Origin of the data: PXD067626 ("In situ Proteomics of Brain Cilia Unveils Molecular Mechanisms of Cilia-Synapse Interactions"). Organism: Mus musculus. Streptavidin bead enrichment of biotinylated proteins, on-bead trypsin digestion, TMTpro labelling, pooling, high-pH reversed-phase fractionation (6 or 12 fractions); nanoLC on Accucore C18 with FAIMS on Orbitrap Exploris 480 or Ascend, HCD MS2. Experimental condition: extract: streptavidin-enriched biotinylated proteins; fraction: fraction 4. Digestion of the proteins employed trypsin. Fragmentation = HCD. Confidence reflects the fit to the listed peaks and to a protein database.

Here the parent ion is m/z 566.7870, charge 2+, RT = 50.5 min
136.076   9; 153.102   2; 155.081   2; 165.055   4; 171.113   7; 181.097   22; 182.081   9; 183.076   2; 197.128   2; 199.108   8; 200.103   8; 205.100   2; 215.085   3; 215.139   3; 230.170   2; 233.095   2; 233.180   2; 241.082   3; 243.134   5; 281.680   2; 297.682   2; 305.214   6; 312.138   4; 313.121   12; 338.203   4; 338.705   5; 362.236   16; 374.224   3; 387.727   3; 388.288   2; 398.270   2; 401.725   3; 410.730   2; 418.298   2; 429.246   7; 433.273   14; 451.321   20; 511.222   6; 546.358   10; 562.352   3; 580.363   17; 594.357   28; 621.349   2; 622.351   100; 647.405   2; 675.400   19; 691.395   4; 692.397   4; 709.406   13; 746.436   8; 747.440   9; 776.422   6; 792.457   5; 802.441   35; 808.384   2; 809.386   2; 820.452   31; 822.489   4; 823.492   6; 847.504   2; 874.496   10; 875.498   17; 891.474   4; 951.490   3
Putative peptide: (tmtpro)-GPYPTMY - 0.75; else other - 0.25
Neutral mass: 1131.559 Da
Assignments:
136.08 → Y immonium
171.11 → int. PT-28
181.10 → int. PT-18
182.08 → y1
199.11 → int. PT
205.10 → int. TM-28
215.09 → int. TM-18
233.10 → int. TM
305.21 → cleaved tag
313.12 → y2
362.24 → b1
511.22 → y4
594.36 → a3
622.35 → b3
792.46 → a5
802.44 → b5-18
820.45 → b5
951.49 → b6